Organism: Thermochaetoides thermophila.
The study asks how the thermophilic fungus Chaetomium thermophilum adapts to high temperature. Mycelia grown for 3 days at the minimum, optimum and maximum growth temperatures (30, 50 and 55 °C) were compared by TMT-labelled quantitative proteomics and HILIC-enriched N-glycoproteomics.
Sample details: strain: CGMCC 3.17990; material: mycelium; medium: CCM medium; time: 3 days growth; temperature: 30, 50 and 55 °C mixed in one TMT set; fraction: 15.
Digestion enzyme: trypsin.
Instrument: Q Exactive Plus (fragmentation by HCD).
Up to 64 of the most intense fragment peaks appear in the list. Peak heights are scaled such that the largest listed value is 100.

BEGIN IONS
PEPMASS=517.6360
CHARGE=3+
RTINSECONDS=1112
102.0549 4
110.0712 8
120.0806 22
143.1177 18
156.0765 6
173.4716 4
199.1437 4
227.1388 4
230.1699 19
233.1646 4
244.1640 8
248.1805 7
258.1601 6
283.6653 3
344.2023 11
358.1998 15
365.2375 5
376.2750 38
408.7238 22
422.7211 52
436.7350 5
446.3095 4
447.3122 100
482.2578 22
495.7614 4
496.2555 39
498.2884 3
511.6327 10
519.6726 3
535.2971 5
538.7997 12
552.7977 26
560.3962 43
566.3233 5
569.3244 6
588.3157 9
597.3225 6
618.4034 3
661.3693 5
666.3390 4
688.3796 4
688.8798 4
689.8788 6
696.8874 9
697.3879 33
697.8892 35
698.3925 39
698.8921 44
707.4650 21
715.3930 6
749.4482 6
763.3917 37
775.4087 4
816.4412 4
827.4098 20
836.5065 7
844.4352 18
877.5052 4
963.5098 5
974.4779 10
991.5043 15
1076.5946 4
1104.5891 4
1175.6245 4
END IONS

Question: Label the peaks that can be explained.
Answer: 376.2750 (y1+ +K[TMT6plex]) | 447.3122 (y2+ +A) | 560.3962 (y3+ +L) | 707.4650 (y4+ +F) | 836.5065 (y5+ +E) | 258.1601 (b2++ +[TMT6plex]-RE) | 715.3930 (b4+ +AE) | 358.1998 (b4++) | 844.4352 (b5+ +E) | 422.7211 (b5++) | 991.5043 (b6+ +F) | 496.2555 (b6++) | 1104.5891 (b7+ +L) | 552.7977 (b7++) | 1175.6245 (b8+ +A) | 588.3157 (b8++) | 498.2884 (b2-NH3+) | 569.3244 (b3-NH3+) | 697.3879 (b4-H2O+) | 827.4098 (b5-NH3+) | 974.4779 (b6-NH3+) | 816.4412 (a5+) | 963.5098 (a6+) | 1076.5946 (a7+) | 511.6327 (prec-H2O+++) | 102.0549 (imm E) | 120.0806 (imm F) | 230.1699 (cleaved tag)

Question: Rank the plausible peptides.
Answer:
- [TMT6plex]-REAEEFLAK[TMT6plex], probability 99%